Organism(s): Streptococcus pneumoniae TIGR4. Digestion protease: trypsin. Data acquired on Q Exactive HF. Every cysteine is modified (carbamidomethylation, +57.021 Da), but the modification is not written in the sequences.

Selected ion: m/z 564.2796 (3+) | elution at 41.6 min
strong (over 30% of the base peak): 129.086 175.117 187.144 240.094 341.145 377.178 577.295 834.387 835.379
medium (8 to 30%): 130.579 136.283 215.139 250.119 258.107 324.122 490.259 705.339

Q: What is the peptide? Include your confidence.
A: EQTLEQKEQSISDR, secure

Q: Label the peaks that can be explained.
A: {"175.117": "y1", "187.144": "internal TL-CO", "215.139": "internal TL", "240.094": "b2-H2O", "258.107": "b2", "341.145": "b3-H2O", "377.178": "y3", "490.259": "y4", "577.295": "y5", "705.339": "y6", "834.387": "y7"}

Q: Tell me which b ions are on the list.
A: b2.